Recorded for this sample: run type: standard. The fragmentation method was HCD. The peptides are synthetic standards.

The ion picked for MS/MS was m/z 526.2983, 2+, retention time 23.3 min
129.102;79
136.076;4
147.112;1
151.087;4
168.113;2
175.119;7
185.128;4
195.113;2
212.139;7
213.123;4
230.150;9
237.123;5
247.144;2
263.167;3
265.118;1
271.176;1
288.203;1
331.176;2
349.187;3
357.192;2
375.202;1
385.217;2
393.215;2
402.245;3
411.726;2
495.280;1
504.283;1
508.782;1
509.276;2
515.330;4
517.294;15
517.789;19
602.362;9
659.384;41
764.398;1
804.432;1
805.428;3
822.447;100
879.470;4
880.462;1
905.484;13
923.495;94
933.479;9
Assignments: y1 = 175.119; y2 = 288.203; y3 = 402.245; y4 = 515.330; y5 = 602.362; y6 = 659.384; y7 = 822.447; y7++ = 411.726; y8 = 923.495; b2 = 230.150; b3 = 393.215; b7 = 764.398; y2-NH3 = 271.176; y3-NH3 = 385.217; y7-H2O = 804.432; y7-NH3 = 805.428; y8-H2O = 905.484; b2-H2O = 212.139; b2-NH3 = 213.123; b3-H2O = 375.202; p-H2O++ = 517.294; p-NH3++ = 517.789; internal-TY-CO = 237.123; internal-TY = 265.118; imm. Y = 136.076
Suggested sequence: KTYGSINLR
Conf.: 99%
Modifications: none
Calculated monoisotopic mass: 1050.5822 Da
Share of listed intensity explained: 74%
Cleavages seen: 8 of 8
Observed mass: 1050.582 Da
Order not shown by the fragments: none